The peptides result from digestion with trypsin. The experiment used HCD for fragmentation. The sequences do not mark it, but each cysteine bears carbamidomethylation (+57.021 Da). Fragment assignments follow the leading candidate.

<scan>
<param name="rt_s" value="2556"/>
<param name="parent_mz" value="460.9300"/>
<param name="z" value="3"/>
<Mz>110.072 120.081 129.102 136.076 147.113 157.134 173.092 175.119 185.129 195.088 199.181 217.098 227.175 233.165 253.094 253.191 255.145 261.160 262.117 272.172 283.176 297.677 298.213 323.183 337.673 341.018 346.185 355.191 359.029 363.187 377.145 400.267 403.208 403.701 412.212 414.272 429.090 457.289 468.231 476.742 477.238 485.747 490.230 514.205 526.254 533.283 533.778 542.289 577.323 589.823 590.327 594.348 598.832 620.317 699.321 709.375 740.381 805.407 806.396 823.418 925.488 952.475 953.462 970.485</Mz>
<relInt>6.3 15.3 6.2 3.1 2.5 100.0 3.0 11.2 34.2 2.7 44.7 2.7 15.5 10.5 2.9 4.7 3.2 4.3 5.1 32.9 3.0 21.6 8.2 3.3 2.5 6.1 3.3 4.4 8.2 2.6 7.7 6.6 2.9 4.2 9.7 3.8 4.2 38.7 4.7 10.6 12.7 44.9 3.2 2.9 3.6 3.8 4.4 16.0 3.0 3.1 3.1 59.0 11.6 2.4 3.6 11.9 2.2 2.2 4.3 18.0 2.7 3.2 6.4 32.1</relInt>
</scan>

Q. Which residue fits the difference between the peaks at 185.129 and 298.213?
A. The gap is 113.084, which matches leucine or isoleucine (L/I), residue mass 113.084.

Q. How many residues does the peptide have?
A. Peptide length = 12 residues.

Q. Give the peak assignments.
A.
175.119,y1 +R
272.172,y2 +P
400.267,y3 +K
457.289,y4 +G
594.348,y5 +H
297.677,y5^2
709.375,y6 +N(+0.98)
355.191,y6^2
823.418,y7 +N
412.212,y7^2
970.485,y8 +F
485.747,y8^2
542.289,y9^2 +I
598.832,y10^2 +L
185.129,b2 +AI
298.213,b3 +L
255.145,y2-17
577.323,y5-17
806.396,y7-17
403.701,y7-17^2
953.462,y8-17
477.238,y8-17^2
533.778,y9-17^2
157.134,a2
195.088,internal HG
199.181,internal IL-28
227.175,internal IL
233.165,internal IF-28
253.094,internal N(+0.98)H
261.160,internal IF
262.117,internal FN
283.176,internal GKP
323.183,internal HGK
377.145,internal FNN(+0.98)
490.230,internal IFNN(+0.98)
514.205,internal FNN(+0.98)H
110.072,immonium H
120.081,immonium F

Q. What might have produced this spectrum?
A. AILIFNN(+0.98)HGKPR
Assignment confidence: very high

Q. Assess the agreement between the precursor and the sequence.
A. The deviation from the calculated m/z of 460.9297 is +0.6 ppm.

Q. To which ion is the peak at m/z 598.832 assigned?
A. That peak, m/z 598.832, is y10^2: the last 10 residues (LIFNNHGKPR), charge 2+.

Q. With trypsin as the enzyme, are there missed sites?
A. No missed cleavages.

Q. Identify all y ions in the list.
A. y1, y2, y3, y4, y5, y6, y7, y8, y9 and y10.